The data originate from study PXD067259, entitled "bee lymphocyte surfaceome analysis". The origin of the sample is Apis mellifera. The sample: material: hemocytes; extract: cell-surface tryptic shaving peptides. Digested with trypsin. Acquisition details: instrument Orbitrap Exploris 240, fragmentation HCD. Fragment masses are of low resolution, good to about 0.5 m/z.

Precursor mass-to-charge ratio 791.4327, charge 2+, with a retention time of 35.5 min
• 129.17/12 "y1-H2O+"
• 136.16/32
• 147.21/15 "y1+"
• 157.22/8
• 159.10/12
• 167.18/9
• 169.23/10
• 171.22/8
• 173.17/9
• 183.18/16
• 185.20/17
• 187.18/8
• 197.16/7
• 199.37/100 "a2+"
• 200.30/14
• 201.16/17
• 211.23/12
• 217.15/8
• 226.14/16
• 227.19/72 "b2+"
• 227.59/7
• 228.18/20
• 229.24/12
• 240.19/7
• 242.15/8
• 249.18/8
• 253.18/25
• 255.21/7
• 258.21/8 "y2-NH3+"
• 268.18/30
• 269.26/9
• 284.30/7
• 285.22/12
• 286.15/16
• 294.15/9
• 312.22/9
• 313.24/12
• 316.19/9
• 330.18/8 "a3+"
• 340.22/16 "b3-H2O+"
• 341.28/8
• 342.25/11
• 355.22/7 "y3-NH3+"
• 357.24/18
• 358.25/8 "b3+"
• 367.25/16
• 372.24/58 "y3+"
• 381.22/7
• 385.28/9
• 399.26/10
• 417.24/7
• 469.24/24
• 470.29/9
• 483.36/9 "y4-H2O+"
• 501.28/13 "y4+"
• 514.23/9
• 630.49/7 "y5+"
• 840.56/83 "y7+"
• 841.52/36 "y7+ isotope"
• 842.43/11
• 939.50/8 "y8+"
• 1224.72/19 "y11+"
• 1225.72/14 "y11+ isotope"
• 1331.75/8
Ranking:
* IIMPSTVPLEEPQK: 99%
Molecular formula: C71H120N16O22S
Theoretical neutral mass: 1580.8484 Da
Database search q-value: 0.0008
Measured neutral mass: 1580.851 Da
Residues whose order the peaks leave open: P4-T6, P8-L9, P12-Q13